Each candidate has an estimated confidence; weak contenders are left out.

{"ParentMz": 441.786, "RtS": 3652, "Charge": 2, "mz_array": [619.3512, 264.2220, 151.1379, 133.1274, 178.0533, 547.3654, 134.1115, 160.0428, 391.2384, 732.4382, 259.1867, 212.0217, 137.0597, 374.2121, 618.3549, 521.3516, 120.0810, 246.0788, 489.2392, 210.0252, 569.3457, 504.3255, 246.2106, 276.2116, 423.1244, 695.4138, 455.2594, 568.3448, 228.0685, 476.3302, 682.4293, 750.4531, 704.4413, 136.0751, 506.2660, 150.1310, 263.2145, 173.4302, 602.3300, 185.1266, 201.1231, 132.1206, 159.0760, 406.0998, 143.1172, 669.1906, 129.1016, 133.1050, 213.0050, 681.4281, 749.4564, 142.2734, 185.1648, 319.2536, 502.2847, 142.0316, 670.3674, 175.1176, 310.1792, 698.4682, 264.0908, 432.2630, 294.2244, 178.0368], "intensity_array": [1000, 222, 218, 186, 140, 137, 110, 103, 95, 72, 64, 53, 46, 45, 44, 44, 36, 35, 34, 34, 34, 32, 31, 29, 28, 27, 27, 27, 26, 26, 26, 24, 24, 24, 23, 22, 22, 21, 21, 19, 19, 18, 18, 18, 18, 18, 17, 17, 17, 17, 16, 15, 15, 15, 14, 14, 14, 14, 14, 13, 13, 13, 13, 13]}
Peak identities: {"151.1379": "y1 +K[Label:2H(4)]", "264.2220": "y2 +L", "276.2116": "b2 +IR[Label:13C(6)]", "391.2384": "b3 +D", "504.3255": "b4 +I", "619.3512": "b5 +D", "310.1792": "b5²⁺", "732.4382": "b6 +L", "133.1274": "y1-H2O", "134.1115": "y1-NH3", "246.2106": "y2-H2O", "259.1867": "b2-NH3", "374.2121": "b3-NH3", "602.3300": "b5-NH3", "476.3302": "a4", "704.4413": "a6", "506.2660": "internal-R[Label:13C(6)]DID"}
Possible peptides:
1. IR[Label:13C(6)]DIDLK[Label:2H(4)] - almost certain
Molecular formula: C32[13C]6H65[2H]4N11O12
Calculated mass: 881.5580 Da
Bonds covered: 5 of 6
Observed mass: 881.557 Da
Stretches of unproven order: I1-R2

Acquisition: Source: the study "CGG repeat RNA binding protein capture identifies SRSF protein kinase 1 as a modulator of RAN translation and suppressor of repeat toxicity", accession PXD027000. The sample under study is from Homo sapiens. Enzyme: trypsin. Fragmentation: HCD; instrument: Orbitrap Fusion.